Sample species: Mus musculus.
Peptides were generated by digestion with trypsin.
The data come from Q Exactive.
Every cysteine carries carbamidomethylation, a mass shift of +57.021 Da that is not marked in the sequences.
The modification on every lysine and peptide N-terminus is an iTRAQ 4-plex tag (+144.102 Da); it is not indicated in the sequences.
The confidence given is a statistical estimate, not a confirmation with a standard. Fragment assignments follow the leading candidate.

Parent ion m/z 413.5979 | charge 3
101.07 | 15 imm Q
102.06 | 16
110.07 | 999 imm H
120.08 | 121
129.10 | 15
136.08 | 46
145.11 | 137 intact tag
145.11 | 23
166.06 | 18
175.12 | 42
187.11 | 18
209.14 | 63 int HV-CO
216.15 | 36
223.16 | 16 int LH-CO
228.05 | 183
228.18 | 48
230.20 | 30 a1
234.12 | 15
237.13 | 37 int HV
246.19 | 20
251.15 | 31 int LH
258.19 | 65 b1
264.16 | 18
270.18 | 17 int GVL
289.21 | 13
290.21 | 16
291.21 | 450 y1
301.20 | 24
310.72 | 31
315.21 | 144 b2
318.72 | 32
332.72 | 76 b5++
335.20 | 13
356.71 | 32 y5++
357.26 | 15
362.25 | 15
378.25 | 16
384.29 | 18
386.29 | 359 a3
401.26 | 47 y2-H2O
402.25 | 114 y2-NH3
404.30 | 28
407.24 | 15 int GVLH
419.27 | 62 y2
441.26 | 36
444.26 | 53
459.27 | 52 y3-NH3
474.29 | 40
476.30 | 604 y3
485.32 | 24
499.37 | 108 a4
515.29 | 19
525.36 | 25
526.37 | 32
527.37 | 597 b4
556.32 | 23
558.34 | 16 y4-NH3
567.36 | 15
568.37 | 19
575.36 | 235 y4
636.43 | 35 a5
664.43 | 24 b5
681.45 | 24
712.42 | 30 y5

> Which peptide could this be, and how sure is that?
LGVLHVGQK, high, 99%